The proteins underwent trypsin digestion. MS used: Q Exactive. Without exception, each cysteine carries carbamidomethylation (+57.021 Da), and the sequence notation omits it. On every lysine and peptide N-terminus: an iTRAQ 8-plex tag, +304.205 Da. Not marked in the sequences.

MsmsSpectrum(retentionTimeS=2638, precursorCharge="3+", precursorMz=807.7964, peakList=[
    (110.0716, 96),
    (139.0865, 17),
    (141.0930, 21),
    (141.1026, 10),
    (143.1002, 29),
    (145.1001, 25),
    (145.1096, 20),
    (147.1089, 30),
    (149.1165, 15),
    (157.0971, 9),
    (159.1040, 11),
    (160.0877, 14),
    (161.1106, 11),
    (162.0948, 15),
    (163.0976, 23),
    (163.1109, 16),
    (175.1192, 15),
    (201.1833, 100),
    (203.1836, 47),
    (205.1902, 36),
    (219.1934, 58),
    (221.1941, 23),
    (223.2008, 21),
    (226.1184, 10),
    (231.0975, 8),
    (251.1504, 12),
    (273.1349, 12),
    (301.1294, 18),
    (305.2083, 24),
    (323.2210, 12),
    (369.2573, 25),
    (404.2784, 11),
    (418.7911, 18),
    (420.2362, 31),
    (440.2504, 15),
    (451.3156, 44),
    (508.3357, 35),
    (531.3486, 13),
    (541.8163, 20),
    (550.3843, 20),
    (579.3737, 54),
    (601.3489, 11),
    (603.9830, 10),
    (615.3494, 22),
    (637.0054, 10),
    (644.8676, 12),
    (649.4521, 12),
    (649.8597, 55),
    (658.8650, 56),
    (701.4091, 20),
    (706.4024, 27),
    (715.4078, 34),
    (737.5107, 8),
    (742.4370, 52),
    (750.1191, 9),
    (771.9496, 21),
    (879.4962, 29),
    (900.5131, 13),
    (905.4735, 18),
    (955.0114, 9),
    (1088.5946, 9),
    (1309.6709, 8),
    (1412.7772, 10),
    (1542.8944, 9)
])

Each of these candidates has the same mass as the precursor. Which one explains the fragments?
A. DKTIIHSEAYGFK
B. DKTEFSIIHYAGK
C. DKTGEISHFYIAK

Result: B, DKTEFSIIHYAGK. Matching b and y ions: 2 for A, 13 for B and 4 for C.

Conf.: almost certain, 99%
Identified fragments: 110.0716 -> immonium H, 231.0975 -> int. TE, 251.1504 -> int. IH, 273.1349 -> int. HY-CO, 301.1294 -> int. HY, 305.2083 -> whole tag, 420.2362 -> b1, 440.2504 -> y5++, 451.3156 -> y1, 508.3357 -> y2, 541.8163 -> b4++, 579.3737 -> y3, 615.3494 -> b5++, 649.8597 -> b6-H2O++, 658.8650 -> b6++, 706.4024 -> b7-H2O++, 715.4078 -> b7++, 742.4370 -> y4, 771.9496 -> b8++, 879.4962 -> y5, 1412.7772 -> b7-NH3, 1542.8944 -> b8